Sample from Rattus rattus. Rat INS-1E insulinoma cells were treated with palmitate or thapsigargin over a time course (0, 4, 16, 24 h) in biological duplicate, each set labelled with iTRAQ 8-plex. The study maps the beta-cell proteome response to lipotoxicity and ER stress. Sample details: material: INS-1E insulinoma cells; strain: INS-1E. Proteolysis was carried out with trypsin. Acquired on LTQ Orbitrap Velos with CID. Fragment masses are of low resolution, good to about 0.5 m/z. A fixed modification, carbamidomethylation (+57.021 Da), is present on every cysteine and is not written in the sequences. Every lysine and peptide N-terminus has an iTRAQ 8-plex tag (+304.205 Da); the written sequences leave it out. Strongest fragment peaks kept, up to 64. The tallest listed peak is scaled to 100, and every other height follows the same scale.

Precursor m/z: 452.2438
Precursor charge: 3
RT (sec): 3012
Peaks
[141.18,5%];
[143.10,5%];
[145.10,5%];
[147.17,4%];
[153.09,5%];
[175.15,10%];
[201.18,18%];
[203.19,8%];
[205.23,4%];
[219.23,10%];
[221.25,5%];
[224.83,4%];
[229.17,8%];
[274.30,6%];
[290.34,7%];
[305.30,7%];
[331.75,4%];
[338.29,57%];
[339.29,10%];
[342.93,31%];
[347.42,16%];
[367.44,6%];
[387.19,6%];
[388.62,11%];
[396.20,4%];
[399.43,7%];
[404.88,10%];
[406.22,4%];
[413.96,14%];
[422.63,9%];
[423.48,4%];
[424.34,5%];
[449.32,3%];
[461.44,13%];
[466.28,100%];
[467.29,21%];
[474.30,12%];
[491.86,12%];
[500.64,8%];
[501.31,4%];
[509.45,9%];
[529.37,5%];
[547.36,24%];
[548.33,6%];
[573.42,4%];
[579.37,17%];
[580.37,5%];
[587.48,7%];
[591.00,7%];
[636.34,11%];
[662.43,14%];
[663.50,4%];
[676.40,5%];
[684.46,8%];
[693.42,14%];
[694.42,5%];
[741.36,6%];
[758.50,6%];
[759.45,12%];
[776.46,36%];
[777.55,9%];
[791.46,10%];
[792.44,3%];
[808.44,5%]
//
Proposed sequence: ELDNLQYR (prob. 90%)
Molecular formula: C52[13C]7H95N16[15N]O19
Bonds covered: 7 of 7
Measured neutral mass: 1353.710 Da
Peak identities: 175.15 -> y1, 290.34 -> y4^2+, 338.29 -> y2, 347.42 -> y5^2+, 388.62 -> b4^2+, 404.88 -> y6^2+, 461.44 -> y7^2+, 466.28 -> y3, 467.29 -> y3 isotope, 509.45 -> b6^2+, 529.37 -> b2-18, 547.36 -> b2, 548.33 -> b2 isotope, 579.37 -> y4, 580.37 -> y4 isotope, 591.00 -> b7^2+, 662.43 -> b3, 663.50 -> b3 isotope, 676.40 -> y5-17, 693.42 -> y5, 694.42 -> y5 isotope, 759.45 -> b4-17, 776.46 -> b4, 777.55 -> b4 isotope, 791.46 -> y6-17, 792.44 -> y6-17 isotope, 808.44 -> y6